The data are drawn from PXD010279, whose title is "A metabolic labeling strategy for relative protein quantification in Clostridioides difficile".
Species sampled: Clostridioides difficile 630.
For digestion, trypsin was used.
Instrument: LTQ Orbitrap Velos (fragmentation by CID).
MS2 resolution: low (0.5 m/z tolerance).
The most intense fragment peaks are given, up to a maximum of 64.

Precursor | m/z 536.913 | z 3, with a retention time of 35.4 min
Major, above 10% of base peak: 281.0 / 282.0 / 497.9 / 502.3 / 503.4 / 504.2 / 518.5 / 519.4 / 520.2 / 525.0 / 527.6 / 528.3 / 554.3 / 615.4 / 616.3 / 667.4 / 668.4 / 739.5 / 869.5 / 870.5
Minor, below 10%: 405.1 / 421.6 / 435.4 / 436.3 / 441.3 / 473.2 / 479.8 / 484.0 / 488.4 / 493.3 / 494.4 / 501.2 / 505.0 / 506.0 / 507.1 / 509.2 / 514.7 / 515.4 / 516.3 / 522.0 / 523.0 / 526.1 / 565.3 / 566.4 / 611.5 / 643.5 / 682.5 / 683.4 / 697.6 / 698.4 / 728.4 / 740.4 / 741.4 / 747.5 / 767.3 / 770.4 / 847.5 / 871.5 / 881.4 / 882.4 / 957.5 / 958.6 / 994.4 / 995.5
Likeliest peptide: TAM(ox)C(pam)SGEGGILPEEK (90%)
Calculated monoisotopic mass: 1607.7171 Da | Intensity explained: 25% | Backbone bonds with an ion: 5 of 14 | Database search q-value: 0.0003 | Observed mass: 1607.717 Da
Interpreted peaks: [(497.9, "b10^2"), (502.3, "y4"), (554.3, "b11^2"), (615.4, "y5"), (616.3, "y5+i"), (667.4, "b13^2"), (728.4, "y6"), (767.3, "b7"), (881.4, "b9"), (882.4, "b9+i"), (994.4, "b10"), (995.5, "b10+i")]